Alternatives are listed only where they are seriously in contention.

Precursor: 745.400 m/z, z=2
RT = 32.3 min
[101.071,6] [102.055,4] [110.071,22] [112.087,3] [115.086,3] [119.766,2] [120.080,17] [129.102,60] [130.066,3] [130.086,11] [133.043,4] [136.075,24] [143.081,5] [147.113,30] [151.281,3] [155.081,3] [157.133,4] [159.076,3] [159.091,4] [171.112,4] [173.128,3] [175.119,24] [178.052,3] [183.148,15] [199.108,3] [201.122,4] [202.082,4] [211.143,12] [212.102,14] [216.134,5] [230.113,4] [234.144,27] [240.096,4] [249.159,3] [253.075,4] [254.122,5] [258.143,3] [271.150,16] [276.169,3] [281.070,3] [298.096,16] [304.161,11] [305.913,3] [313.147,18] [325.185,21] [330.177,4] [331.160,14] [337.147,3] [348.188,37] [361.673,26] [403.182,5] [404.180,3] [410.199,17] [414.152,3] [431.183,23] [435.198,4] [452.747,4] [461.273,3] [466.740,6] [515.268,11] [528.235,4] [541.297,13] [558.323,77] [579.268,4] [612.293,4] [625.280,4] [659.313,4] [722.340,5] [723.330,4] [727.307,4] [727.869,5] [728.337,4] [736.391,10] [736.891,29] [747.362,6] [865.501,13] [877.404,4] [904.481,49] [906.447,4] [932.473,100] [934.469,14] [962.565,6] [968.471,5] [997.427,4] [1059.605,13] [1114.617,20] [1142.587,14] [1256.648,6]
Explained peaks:
y1 +K	147.113
y2 +S	234.144
y3 +N	348.188
y4 +I	461.273
y5 +P	558.323
y8 +PPL	865.501
y9 +P	962.565
y10 +P	1059.605
b2 +NR	271.150
b3 +C(cam)	431.183
b4 +P	528.235
b5 +P	625.280
b6 +P	722.340
b6^2	361.673
b7^2 +P	410.199
b8 +L	932.473
b8^2	466.740
b9^2 +P	515.268
b11 +IN	1256.648
y1-18	129.102
y1-17	130.086
y2-18	216.134
y3-18	330.177
y3-17	331.160
y5-17	541.297
b2-17	254.122
b3-17	414.152
a3	403.182
a8	904.481
prec-18^2	736.391
prec-17^2	736.891
internal PL-28	183.148
internal NS	202.082
internal PL	211.143
internal PIN	325.185
R-17 immonium	112.087
C(cam) immonium	133.043
Match: NRC(cam)PPPPLPINSK (confidence 0.99)
Modified residues: carbamidomethylation on C3 | Molecular formula: C65H108N20O18S | Calculated monoisotopic mass: 1488.7871 Da | Matched intensity: 67% | Species: Homo sapiens | Order not fixed by the main ion series: N1-R2

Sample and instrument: This one is from Homo sapiens. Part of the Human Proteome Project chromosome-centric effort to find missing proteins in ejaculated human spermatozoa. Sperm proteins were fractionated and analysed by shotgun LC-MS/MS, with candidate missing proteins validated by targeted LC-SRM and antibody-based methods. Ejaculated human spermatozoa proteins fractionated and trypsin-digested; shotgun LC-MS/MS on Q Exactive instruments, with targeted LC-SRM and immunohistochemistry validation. Sample details: material: ejaculated spermatozoa. Digested with trypsin. Which fragmentation method? HCD.